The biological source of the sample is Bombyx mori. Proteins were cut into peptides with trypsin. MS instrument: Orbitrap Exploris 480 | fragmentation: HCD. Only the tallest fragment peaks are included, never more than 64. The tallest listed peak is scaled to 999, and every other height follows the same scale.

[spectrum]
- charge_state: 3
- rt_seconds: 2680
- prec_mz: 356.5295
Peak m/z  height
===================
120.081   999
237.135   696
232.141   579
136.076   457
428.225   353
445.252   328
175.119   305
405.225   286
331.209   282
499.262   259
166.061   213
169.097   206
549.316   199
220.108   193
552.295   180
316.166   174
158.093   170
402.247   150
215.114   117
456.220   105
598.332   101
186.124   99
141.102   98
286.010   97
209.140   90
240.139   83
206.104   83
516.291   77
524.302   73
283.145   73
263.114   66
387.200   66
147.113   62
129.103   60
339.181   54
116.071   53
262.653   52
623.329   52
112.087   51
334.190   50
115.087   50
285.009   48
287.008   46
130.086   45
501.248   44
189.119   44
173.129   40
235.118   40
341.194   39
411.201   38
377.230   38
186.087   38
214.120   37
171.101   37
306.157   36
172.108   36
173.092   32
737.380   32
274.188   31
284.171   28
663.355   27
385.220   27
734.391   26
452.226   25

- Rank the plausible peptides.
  {"VHPAFANVGR": "99%"}

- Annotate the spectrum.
  y1 (175.12), y2 (232.14), y3 (331.21), y4 (445.25), y5 (516.29), y6 (663.36), y7 (734.39), b2 (237.14), b3 (334.19), b4 (405.23), b5 (552.30), b6 (623.33), b7 (737.38), y1-NH3 (158.09), y2-NH3 (215.11), y4-NH3 (428.23), y5-NH3 (499.26), a2 (209.14), a4 (377.23), a5 (524.30), int. PA-CO (141.10), int. PA (169.10), int. AN (186.09), int. NV-CO (186.12), int. NV (214.12), int. HP (235.12), int. HPA (306.16), int. PAF (316.17), int. PAFA (387.20), int. PAFAN (501.25), R-NH3 immonium (112.09), F immonium (120.08)

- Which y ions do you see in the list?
  y1, y2, y3, y4, y5, y6 and y7.

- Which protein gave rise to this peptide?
  Gelsolin-like domain-containing protein (A0A8R2HNI6), residues 45 to 54.

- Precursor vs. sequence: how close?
  Calc. m/z 356.5297, error -0.5 ppm.